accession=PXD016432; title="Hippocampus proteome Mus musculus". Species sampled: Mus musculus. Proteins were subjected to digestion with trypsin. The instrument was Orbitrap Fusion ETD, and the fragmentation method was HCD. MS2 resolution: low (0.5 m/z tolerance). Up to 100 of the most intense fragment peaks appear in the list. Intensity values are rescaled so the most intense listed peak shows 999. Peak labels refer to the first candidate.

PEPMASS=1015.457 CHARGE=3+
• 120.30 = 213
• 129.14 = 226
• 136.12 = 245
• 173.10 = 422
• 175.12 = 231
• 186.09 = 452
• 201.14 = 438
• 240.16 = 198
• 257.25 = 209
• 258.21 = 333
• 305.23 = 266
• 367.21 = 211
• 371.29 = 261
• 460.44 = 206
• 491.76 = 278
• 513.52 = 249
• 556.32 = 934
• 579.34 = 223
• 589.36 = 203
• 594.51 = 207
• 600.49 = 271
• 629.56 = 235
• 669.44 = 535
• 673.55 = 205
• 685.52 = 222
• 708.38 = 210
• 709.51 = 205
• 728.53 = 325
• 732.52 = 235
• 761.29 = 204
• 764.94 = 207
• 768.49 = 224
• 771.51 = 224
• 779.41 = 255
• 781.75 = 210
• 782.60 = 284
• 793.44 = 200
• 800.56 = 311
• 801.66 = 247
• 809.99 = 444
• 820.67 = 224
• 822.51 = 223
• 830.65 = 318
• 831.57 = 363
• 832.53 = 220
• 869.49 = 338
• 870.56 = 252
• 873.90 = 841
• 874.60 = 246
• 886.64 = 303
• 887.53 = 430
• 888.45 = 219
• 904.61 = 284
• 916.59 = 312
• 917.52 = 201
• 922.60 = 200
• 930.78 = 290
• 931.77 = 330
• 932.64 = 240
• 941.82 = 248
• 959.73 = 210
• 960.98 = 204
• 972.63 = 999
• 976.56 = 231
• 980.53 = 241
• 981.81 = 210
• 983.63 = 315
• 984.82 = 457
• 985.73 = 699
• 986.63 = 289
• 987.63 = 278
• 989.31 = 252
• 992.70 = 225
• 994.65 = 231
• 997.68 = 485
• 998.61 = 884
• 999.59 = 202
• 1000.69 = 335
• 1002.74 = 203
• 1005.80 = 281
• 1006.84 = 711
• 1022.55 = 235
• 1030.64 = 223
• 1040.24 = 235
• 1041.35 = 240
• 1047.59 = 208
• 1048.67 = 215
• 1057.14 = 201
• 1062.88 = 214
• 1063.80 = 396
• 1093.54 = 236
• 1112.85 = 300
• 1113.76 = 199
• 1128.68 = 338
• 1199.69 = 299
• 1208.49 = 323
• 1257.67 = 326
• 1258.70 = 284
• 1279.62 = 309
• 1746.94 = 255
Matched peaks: no ion series assigned
Putative IDs: not identified